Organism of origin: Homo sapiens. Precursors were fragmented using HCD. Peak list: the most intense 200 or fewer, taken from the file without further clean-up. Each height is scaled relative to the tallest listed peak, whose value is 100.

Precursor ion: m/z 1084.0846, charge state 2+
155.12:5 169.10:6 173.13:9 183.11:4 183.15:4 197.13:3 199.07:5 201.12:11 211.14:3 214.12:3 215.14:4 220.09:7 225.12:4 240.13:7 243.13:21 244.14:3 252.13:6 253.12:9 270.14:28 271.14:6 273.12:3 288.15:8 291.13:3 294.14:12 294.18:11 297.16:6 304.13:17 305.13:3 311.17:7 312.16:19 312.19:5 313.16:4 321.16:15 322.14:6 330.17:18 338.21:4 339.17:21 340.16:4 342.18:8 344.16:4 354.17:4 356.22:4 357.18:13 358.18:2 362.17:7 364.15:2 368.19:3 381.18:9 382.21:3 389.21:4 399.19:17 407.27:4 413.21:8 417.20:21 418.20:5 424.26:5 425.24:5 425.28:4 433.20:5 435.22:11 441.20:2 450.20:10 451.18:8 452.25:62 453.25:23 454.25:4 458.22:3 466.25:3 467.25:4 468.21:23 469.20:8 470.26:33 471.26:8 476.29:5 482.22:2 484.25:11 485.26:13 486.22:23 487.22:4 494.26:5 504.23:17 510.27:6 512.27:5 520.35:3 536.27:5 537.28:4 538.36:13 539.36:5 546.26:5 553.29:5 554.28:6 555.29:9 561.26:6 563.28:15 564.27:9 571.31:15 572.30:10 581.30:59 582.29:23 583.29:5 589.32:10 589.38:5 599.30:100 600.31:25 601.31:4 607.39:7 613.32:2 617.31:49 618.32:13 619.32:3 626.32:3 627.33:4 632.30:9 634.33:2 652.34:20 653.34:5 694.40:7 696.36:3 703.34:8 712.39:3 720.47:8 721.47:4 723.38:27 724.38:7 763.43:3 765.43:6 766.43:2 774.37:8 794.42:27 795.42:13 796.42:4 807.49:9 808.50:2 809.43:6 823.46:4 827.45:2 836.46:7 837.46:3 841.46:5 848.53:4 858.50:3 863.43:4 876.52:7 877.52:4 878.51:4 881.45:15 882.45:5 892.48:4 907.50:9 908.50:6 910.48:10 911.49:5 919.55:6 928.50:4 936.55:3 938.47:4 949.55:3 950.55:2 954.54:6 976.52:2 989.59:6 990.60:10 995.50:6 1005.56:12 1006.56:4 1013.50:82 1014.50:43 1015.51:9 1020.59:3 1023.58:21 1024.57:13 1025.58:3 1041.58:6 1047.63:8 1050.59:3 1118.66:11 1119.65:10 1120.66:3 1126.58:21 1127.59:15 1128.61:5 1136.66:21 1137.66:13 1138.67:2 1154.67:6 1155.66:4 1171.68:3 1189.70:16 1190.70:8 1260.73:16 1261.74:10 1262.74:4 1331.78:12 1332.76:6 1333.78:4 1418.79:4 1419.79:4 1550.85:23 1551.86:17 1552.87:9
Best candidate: SSLESIPLTLLPAAAAAGAAAASGG - 0.99
Modifications: none
Monoisotopic mass: 2166.1532 Da
Precursor mass error: +0.7 ppm
Share of listed intensity explained: 42%
Bonds covered: 16 of 24
Peak labels: [(599.30, "b6-H2O"), (1013.50, "y14"), (617.31, "b6"), (1014.50, "y14 isotope"), (270.14, "b3-H2O"), (600.31, "b6-H2O isotope"), (486.22, "b5-H2O"), (1550.85, "y19"), (417.20, "b4"), (1023.58, "b10-H2O"), (1126.58, "y15"), (1136.66, "b11-H2O"), (312.16, "int(SLE-H2O)"), (330.17, "int(SLE)"), (1551.86, "y19 isotope"), (399.19, "b4-H2O"), (504.23, "b5"), (1127.59, "y15 isotope"), (538.36, "int(PLTLL)"), (618.32, "b6 isotope"), (1024.57, "b10-H2O isotope"), (1137.66, "b11-H2O isotope"), (294.18, "int(PLT-H2O)"), (589.32, "a6"), (910.48, "b9-H2O"), (632.30, "y9"), (1015.51, "y14 2nd isotope"), (1552.87, "y19 2nd isotope"), (774.37, "y11"), (703.34, "y10"), (288.15, "b3"), (220.09, "y3"), (240.13, "int(PAA)"), (311.17, "int(PAAA)"), (362.17, "y5"), (1041.58, "b10"), (561.26, "y8"), (995.50, "y14-H2O"), (1154.67, "b11"), (809.43, "b8-H2O"), (433.20, "y6"), (911.49, "b9-H2O isotope"), (539.36, "int(PLTLL) isotope"), (418.20, "b4 isotope"), (312.19, "int(PLT)"), (425.28, "int(IPLT)"), (313.16, "int(SLE-H2O) isotope"), (928.50, "b9"), (487.22, "b5-H2O isotope"), (1155.66, "b11 isotope"), (344.16, "y5-H2O"), (601.31, "b6-H2O 2nd isotope"), (1025.58, "b10-H2O 2nd isotope"), (214.12, "int(AAA)"), (291.13, "y4"), (619.32, "b6 2nd isotope"), (696.36, "b7-H2O"), (273.12, "y4-H2O"), (382.21, "int(PAAAA)"), (827.45, "b8"), (1138.67, "b11-H2O 2nd isotope")]